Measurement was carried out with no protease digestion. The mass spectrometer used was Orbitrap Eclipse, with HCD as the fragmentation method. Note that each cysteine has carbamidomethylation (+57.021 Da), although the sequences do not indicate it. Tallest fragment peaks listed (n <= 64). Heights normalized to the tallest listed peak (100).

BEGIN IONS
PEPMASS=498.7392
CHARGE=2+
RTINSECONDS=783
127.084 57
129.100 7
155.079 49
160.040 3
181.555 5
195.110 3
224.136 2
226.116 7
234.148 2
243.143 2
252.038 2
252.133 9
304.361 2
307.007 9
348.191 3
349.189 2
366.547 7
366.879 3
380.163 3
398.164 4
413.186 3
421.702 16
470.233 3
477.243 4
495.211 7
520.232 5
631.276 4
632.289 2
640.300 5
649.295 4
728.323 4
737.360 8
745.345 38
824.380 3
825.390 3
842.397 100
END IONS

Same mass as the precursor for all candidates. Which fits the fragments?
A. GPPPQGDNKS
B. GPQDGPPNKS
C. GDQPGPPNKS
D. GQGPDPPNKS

Choice A (GPPPQGDNKS). For the b and y ions, the match counts are 12 for A, 8 for B, 5 for C and 4 for D.

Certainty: confident, 99%
Identified fragments: 234.148: y2; 348.191: y3; 520.232: y5; 745.345: y7; 842.397: y8; 421.702: y8++; 470.233: y9++; 155.079: b2; 252.133: b3; 349.189: b4; 477.243: b5; 649.295: b7; 728.323: y7-NH3; 824.380: y8-H2O; 413.186: y8-NH3++; 631.276: b7-H2O; 127.084: a2; 224.136: a3; 195.110: internal PP; 226.116: internal PQ; 243.143: internal NK; 398.164: internal PQGD; 640.300: internal PQGDNK